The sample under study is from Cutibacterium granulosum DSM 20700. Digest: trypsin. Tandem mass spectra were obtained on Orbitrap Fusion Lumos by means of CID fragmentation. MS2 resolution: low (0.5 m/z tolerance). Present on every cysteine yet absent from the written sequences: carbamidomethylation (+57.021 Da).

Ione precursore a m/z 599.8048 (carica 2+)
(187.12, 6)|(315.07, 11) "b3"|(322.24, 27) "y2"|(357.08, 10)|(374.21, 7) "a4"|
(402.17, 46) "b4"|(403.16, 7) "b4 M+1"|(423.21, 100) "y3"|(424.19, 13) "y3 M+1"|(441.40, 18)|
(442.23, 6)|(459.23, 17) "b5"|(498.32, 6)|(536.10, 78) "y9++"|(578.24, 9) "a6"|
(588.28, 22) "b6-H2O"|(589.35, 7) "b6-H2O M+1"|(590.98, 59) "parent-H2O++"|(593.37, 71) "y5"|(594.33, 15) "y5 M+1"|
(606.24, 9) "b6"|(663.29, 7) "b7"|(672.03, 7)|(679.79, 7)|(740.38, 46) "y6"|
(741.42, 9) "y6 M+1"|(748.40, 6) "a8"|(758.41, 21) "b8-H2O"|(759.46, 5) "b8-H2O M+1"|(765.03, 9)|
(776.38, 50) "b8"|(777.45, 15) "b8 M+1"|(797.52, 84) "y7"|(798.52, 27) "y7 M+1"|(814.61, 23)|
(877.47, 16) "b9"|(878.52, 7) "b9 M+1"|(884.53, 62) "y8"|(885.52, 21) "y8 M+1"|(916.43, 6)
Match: GAWSGFGITFR (99%)
Calculated monoisotopic mass: 1197.5931 Da
Precursor error: +1.6 ppm
Explained intensity: 90%
Bond coverage: 8 of 10
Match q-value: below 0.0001
Protein's organism: Cutibacterium granulosum
Order taken from the database: G1-A2, F10-R11